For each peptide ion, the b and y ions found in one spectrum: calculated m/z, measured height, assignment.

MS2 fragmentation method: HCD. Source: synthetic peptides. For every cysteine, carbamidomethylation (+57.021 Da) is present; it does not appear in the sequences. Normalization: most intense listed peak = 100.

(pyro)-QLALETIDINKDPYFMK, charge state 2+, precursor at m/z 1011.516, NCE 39
147.113,37 "y1"
225.123,5 "b2"
278.153,33 "y2"
296.160,35 "b3"
409.245,37 "b4"
425.222,48 "y3"
538.287,12 "b5"
588.285,16 "y4"
639.335,14 "b6"
685.338,100 "y5"
800.365,12 "y6"
928.460,4 "y7"
1042.503,9 "y8"
1337.695,6 "b12"

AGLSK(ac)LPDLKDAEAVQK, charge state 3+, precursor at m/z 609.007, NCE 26
129.066,3 "b2"
147.113,2 "y1"
242.150,6 "b3"
275.171,2 "y2"
329.182,3 "b4"
444.743,3 "y8^2+"
499.287,4 "b5"
501.285,20 "y9^2+"
558.798,2 "y10^2+"
574.320,1 "y5"
607.325,45 "y11^2+"
612.372,5 "b6"
645.357,3 "y6"
663.867,33 "y12^2+"
748.920,30 "y13^2+"
760.384,9 "y7"
792.436,100 "y14^2+"
824.451,2 "b8"
839.954,1 "b16^2+"
848.978,12 "y15^2+"
877.488,15 "y16^2+"
888.479,2 "y8"
1001.563,1 "y9"
1213.642,11 "y11"

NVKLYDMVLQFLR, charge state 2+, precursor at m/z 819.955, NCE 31
175.119,7 "y1"
214.119,2 "b2"
288.203,5 "y2"
342.214,26 "b3"
435.271,12 "y3"
455.298,20 "b4"
563.330,12 "y4"
618.361,5 "b5"
676.414,21 "y5"
713.400,3 "y11^2+"
733.388,4 "b6"
762.934,6 "y12^2+"
775.482,12 "y6"
864.428,5 "b7"
906.523,19 "y7"
963.497,7 "b8"
1021.550,35 "y8"
1076.581,4 "b9"
1184.613,72 "y9"
1297.697,100 "y10"

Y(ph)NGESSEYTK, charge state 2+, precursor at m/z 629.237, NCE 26
147.113,14 "y1"
248.160,21 "y2"
358.080,47 "b2"
411.224,21 "y3"
415.101,18 "b3"
507.722,4 "y9^2+"
540.266,9 "y4"
544.144,6 "b4"
627.298,23 "y5"
714.330,69 "y6"
843.373,14 "y7"
847.251,1 "b7"
900.395,100 "y8"
1010.314,1 "b8"
1014.437,9 "y9"

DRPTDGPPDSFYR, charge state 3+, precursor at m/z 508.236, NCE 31
175.119,4 "y1"
272.135,6 "b2"
293.135,1 "b5^2+"
321.646,4 "b6^2+"
338.182,3 "y2"
370.172,4 "b7^2+"
392.685,5 "y6^2+"
441.211,12 "y7^2+"
470.236,3 "b4"
485.251,4 "y3"
572.283,26 "y4"
585.263,12 "b5"
626.286,1 "y11^2+"
642.284,100 "b6"
687.310,16 "y5"
739.337,2 "b7"
784.362,79 "y6"
881.415,2 "y7"

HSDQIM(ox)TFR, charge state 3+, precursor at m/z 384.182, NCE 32
175.119,78 "y1"
225.098,35 "b2"
322.187,47 "y2"
340.125,43 "b3"
406.210,4 "y6^2+"
423.235,66 "y3"
468.184,100 "b4"
570.270,32 "y4"
581.268,18 "b5"

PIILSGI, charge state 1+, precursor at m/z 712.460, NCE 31
132.102,3 "y1"
189.123,5 "y2"
211.144,98 "b2"
276.155,12 "y3"
324.228,100 "b3"
389.239,10 "y4"
437.312,24 "b4"
502.324,6 "y5"
524.344,14 "b5"
581.366,6 "b6"

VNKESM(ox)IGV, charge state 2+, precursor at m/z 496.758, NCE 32
118.086,40 "y1"
175.108,100 "y2"
214.119,28 "b2"
288.192,17 "y3"
342.214,7 "b3"
353.165,28 "b6^2+"
435.227,6 "y4"
438.218,5 "b8^2+"
471.256,18 "b4"
522.259,5 "y5"
558.288,14 "b5"
705.324,81 "b6"
779.397,47 "y7"
818.408,18 "b7"
875.429,18 "b8"
893.440,65 "y8"

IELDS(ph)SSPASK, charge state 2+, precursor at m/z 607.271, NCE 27
147.113,4 "y1"
234.145,4 "y2"
243.134,100 "b2"
305.182,1 "y3"
356.218,7 "b3"
402.235,13 "y4"
429.666,1 "y8^2+"
471.245,6 "b4"
486.208,16 "y9^2+"
489.267,9 "y5"
550.729,4 "y10^2+"
743.297,14 "y7"
858.324,36 "y8"
971.408,88 "y9"
1100.451,13 "y10"

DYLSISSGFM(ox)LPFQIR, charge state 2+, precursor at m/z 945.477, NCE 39
175.119,31 "y1"
279.098,100 "b2"
288.203,10 "y2"
392.182,19 "b3"
416.262,7 "y3"
479.214,10 "b4"
563.330,4 "y4"
660.383,83 "y5"
773.467,30 "y6"
920.502,6 "y7"
1067.571,3 "y8"
1124.592,5 "y9"
1211.624,7 "y10"
1298.656,14 "y11"
1411.740,3 "y12"
1498.772,3 "y13"

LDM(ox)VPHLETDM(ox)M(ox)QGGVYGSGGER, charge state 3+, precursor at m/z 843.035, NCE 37
175.119,30 "y1"
229.118,11 "b2"
361.183,3 "y3"
376.154,41 "b3"
418.204,11 "y4"
476.234,4 "b8^2+"
505.237,6 "y5"
562.258,59 "y6"
584.271,5 "b10^2+"
709.334,6 "b6"
725.321,98 "y7"
822.418,5 "b7"
824.390,24 "y8"
881.411,42 "y9"
938.433,100 "y10"
951.460,5 "b8"
1066.491,22 "y11"
1167.535,15 "b10"

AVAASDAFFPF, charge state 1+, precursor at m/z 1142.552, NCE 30
171.113,19 "b2"
242.150,45 "b3"
263.139,100 "y2"
313.187,28 "b4"
400.219,10 "b5"
410.207,47 "y3"
515.246,50 "b6"
586.283,70 "b7"
733.352,47 "b8"